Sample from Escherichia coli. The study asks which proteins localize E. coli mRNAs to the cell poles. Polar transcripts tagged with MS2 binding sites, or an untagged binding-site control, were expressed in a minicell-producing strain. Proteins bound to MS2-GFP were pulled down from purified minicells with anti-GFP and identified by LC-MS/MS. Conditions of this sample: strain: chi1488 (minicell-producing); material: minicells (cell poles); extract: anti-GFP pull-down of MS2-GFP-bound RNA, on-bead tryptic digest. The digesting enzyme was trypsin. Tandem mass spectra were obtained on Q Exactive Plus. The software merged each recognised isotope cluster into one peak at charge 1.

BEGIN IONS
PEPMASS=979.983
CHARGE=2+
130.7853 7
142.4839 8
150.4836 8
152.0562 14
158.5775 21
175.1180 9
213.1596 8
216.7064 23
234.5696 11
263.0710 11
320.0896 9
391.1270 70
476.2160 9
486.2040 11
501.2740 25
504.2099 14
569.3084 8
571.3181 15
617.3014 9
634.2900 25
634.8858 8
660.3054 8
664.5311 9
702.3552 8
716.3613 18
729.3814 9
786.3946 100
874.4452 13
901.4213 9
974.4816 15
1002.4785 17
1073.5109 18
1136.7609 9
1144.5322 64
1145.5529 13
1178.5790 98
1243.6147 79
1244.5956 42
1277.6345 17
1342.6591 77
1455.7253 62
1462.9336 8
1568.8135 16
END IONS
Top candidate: M[+15.9949]DGAILVVAATDGPMPQTR
Estimated probability: 99%
Modifications: oxidation on M1; Chemical formula: C82H139N23O28S2; Species: Escherichia coli; Precursor neutral mass: 1957.951 Da; Cleavage: one end was not made by the enzyme; Order not fixed by the main ion series: M1-D2, P14-M15, P16-T18
Peaks accounted for: y1 (175.1180), internal-LV (213.1596), b2 (263.0710), b3 (320.0896), b4 (391.1270), a5 (476.2160), b5-18 (486.2040), y4 (501.2740), b5 (504.2099), b6 (617.3014), b7 (716.3613), y6 (729.3814), y7 (786.3946), y8 (901.4213), y9 (1002.4785), y10 (1073.5109), y11 (1144.5322), y12 (1243.6147), y13 (1342.6591)